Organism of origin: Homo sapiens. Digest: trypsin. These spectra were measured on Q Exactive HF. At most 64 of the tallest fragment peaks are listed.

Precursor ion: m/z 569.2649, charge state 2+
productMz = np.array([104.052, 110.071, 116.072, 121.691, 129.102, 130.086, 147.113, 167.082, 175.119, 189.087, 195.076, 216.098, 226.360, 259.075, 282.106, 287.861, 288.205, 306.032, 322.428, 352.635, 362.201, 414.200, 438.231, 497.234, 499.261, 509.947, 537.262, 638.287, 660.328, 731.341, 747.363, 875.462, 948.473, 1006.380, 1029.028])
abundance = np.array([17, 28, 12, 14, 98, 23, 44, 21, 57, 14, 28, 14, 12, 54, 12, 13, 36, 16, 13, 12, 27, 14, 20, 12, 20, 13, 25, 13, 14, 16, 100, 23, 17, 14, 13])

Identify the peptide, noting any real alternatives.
{"M(+15.99)DKSNEELR": "firm"}

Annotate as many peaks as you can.
immonium M = 104.052, y1 = 175.119, y2 = 288.205, b6-NH3++ = 352.635, b4-CH4SO = 414.200, y7++ = 438.231, prec-CH4SO++ = 537.262, y5 = 660.328, y6 = 747.363, y7 = 875.462

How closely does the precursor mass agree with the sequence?
The theoretical value, m/z 569.2639, yields a relative error of +1.8 ppm.

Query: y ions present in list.
y1, y2, y5, y6 and y7.